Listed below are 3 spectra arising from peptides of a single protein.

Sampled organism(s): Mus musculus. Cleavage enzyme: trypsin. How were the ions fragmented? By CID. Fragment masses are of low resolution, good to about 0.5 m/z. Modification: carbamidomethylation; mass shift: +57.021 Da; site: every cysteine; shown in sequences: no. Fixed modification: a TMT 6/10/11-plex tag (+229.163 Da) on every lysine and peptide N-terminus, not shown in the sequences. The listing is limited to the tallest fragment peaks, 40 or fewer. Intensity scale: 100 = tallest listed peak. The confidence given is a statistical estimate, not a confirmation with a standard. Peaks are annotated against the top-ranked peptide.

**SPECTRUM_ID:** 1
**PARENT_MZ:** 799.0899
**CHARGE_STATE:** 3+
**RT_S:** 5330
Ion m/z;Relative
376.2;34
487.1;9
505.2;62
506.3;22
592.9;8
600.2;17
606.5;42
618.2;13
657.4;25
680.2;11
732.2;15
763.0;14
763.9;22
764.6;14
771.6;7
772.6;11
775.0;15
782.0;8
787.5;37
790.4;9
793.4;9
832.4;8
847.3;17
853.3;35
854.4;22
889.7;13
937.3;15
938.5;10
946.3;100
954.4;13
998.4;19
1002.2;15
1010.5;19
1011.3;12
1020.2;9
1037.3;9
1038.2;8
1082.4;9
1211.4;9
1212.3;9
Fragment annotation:
ion	m/z
y1 +K	376.2
y2 +E	505.2
y3 +L	618.2
y4 +N	732.2
y5 +D	847.3
y6 +W(+3.99)	1037.3
y7 2+ +F	592.9
y8 2+ +E	657.4
y10 2+ +TQ	771.6
b2 +EQ	487.1
b3 +L	600.2
b6 +GPV	853.3
b7 +T	954.4
b8 +Q	1082.4
b9 +E	1211.4
b9 2+	606.5
b10 2+ +F	680.2
b11 2+ +W(+3.99)	775.0
b12 2+ +D	832.4
b14 2+ +NL	946.3
y2 iso1	506.3
b6 iso1	854.4
b9 iso1	1212.3
Call: EQLGPVTQEFW(+3.99)DNLEK (0.90)

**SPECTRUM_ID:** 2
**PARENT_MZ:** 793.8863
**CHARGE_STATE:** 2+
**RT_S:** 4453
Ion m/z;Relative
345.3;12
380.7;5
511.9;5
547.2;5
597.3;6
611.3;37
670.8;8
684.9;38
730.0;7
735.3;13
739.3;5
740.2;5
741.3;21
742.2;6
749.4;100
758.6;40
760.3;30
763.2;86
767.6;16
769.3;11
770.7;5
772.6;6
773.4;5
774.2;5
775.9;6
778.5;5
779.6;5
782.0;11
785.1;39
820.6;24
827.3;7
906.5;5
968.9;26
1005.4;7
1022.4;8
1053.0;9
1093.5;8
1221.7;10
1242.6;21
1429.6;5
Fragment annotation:
ion	m/z
y7	827.3
y11	1242.6
b1 +D	345.3
b5	760.3
b7 +YV	1022.4
b7 2+	511.9
b8 +A	1093.5
b9 +Q	1221.7
b9 2+	611.3
b10 2+ +F	684.9
b11 2+ +E	749.4
b6-NH3	906.5
b7-NH3	1005.4
parent-H2O 2+	785.1
Call: DSGRDYVAQFEA (0.99)

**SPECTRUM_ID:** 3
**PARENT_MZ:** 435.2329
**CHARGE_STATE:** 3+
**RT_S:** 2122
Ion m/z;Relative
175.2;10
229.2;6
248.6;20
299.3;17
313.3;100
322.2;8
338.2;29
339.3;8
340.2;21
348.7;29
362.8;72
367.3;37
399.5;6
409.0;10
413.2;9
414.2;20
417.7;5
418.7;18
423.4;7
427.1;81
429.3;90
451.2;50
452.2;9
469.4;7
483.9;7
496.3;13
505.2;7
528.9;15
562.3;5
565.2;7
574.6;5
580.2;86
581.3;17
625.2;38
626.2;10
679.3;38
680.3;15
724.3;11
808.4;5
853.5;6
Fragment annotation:
ion	m/z
y1 +R	175.2
y2 +Y	338.2
y3 +I	451.2
y4 +E	580.2
y5 +V	679.3
y5 2+	340.2
y6 +E	808.4
y7 2+ +E	469.4
b1 +H	367.3
b2 +E	496.3
b2 2+	248.6
b3 +E	625.2
b3 2+	313.3
b4 +V	724.3
b4 2+	362.8
b5 +E	853.5
b5 2+	427.1
b6 2+ +I	483.9
b7 2+ +Y	565.2
y4-H2O	562.3
parent-H2O 3+	429.3
y3 iso1	452.2
y4 iso1	581.3
b3 iso1	626.2
y5 iso1	680.3
Call: HEEVEIYR (0.99)

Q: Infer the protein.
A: Apolipoprotein A-I (APOA1, P15497, Bos taurus).

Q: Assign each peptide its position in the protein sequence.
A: DSGRDYVAQFEA (47-58), EQLGPVTQEFWDNLEK (85-100), HEEVEIYR (132-139).

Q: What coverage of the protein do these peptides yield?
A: 14% of the protein: 36 of 265 residues.